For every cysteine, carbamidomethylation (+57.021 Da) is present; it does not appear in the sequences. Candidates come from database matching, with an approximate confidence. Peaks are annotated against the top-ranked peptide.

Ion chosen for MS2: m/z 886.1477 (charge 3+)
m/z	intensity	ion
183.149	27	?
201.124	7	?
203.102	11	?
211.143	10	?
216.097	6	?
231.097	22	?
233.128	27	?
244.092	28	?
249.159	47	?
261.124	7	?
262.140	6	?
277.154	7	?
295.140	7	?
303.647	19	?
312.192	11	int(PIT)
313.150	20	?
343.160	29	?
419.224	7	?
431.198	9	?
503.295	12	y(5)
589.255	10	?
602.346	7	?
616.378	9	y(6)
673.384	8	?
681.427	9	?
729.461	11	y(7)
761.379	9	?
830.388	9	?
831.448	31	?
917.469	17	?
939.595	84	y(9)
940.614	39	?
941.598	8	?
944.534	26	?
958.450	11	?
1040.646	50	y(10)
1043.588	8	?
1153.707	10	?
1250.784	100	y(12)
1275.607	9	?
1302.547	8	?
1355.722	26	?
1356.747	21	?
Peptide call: TSPYPGFATDLQQPITPLLLTAVGR (0.90)
PTMs: none; Precursor error: -2.2 ppm; Backbone bonds with an ion: 6 of 24; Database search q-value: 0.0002; Measured neutral mass: 2655.421 Da; Stretches of unproven order: T1-Q13, P14-I15, P17-L18, T21-R25

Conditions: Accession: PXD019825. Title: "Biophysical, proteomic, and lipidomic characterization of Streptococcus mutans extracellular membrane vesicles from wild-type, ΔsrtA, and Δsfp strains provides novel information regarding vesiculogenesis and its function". Sample from Streptococcus mutans serotype C. Digestion: trypsin. Measured on Q Exactive HF.